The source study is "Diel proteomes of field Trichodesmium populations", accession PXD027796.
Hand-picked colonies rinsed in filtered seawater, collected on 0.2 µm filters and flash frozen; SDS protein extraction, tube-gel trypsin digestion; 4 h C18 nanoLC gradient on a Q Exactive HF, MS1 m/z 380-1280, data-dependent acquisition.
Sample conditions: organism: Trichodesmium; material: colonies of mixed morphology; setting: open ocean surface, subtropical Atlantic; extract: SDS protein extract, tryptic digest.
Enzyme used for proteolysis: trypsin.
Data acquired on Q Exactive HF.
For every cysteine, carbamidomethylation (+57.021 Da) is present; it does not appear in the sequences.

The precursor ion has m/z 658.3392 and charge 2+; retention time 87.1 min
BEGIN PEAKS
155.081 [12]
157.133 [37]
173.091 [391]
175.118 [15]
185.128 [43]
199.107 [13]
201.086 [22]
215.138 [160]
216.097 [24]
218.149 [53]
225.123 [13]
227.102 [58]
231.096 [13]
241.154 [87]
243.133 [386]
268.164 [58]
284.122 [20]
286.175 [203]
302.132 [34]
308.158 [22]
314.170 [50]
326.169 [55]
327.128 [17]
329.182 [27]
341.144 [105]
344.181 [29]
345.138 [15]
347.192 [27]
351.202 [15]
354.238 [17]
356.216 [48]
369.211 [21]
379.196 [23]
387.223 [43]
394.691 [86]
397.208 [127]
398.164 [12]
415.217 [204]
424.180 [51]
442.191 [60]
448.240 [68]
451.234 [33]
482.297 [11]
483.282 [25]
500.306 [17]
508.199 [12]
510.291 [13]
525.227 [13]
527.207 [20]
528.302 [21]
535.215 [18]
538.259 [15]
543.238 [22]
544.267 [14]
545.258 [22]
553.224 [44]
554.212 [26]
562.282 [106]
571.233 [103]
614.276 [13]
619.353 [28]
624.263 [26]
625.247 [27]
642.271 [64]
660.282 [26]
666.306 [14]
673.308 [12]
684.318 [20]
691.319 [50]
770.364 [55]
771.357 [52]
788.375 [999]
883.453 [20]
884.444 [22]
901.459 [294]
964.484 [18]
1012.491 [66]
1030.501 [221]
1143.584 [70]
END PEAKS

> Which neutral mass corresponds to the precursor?
(m/z − 1.00728) × 2 = 1314.664 Da.

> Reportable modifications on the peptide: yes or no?
Nope.

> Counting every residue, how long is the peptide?
Length: 12 residues.

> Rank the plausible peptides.
TAIELPENTEAK
Chance of being right: 0.99

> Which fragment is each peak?
218.149 (y2), 347.192 (y3), 448.240 (y4), 562.282 (y5), 691.319 (y6), 788.375 (y7), 394.691 (y7++), 901.459 (y8), 451.234 (y8++), 1030.501 (y9), 1143.584 (y10), 173.091 (b2), 286.175 (b3), 415.217 (b4), 528.302 (b5), 329.182 (y3-H2O), 544.267 (y5-H2O), 545.258 (y5-NH3), 673.308 (y6-H2O), 770.364 (y7-H2O), 771.357 (y7-NH3), 883.453 (y8-H2O), 1012.491 (y9-H2O), 155.081 (b2-H2O), 268.164 (b3-H2O), 397.208 (b4-H2O), 510.291 (b5-H2O), 387.223 (a4), 500.306 (a5), 157.133 (internal AI-CO), 185.128 (internal AI), 199.107 (internal PE-CO), 201.086 (internal EA), 215.138 (internal IE-CO), 216.097 (internal NT), 225.123 (internal IE-H2O), 227.102 (internal PE), 231.096 (internal TE), 243.133 (internal IE), 284.122 (internal TEA-H2O), 302.132 (internal TEA), 314.170 (internal AIE), 327.128 (internal ENT-H2O), 341.144 (internal PEN), 345.138 (internal ENT), 356.216 (internal IEL), 442.191 (internal PENT), 571.233 (internal PENTE), 642.271 (internal PENTEA)

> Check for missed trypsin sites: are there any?
No missed sites.

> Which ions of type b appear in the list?
b2, b3, b4 and b5.

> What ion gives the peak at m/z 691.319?
m/z 691.319 is y6: the last 6 residues (ENTEAK), charge 1+.

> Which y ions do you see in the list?
y2, y3, y4, y5, y6, y7, y8, y9 and y10.